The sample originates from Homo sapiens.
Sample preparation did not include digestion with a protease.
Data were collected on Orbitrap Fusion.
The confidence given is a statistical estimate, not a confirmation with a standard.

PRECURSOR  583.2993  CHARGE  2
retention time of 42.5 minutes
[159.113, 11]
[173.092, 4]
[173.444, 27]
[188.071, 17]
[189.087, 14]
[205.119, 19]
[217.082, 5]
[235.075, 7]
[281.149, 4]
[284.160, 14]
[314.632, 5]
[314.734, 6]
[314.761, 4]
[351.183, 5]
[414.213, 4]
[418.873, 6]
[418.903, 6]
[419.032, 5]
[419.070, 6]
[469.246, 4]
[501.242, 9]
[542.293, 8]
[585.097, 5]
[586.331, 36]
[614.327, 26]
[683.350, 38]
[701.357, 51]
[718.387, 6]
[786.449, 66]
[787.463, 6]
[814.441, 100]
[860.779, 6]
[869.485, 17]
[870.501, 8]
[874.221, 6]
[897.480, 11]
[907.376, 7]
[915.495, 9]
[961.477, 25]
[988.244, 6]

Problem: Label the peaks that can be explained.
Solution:
ion	m/z
y2	205.119
int M(ox)S	235.075
b6^2+	351.183
b3	414.213
b4	501.242
a5	586.331
b5	614.327
b6-H2O	683.350
b6	701.357
a7	786.449
b7	814.441
b8-CH4SO	897.480
b8	961.477

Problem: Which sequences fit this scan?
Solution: REQSISLM(ox)SV
Confidence in the match: 99%

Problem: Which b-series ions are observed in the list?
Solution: b3, b4, b5, b6, b7 and b8.